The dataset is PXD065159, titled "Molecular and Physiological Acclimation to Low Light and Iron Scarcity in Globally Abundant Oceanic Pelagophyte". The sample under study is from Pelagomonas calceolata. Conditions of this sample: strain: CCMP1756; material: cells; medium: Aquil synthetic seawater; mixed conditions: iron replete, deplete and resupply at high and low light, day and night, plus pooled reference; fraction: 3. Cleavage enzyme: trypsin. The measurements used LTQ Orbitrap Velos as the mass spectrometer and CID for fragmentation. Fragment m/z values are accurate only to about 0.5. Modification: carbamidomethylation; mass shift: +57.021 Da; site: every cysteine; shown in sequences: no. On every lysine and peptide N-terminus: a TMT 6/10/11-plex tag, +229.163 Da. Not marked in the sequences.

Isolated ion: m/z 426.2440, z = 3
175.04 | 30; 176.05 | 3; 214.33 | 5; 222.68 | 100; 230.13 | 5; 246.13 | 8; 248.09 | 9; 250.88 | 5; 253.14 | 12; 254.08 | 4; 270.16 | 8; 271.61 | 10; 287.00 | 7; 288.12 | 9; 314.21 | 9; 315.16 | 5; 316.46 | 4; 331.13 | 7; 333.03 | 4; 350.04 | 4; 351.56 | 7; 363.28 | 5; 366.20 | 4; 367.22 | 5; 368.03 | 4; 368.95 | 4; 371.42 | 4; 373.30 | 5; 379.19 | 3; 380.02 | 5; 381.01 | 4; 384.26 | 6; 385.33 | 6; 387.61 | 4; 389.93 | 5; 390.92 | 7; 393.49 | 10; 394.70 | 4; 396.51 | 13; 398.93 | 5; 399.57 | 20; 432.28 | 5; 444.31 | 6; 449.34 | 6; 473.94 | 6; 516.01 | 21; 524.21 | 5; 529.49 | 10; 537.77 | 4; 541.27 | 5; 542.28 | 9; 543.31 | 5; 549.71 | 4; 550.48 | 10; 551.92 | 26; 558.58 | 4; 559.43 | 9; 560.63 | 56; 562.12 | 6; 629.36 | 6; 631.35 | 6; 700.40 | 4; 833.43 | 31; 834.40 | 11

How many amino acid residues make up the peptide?
A total of 9 residues.

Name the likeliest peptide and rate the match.
TTQASDIRR
Match confidence: 99%

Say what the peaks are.
222.68 -> y3++, 833.43 -> b6, 175.04 -> y1, 551.92 -> b8++, 834.40 -> b6 isotope, 542.28 -> b3-H2O or y4-NH3, 559.43 -> y4, 314.21 -> y2-NH3, 631.35 -> b4, 444.31 -> y3, 432.28 -> b2

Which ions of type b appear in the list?
b2, b4, b6 and b8.

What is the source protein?
SRP9 domain-containing protein (PECAL_4P26990, A0A8J2X033), residues 54 to 62.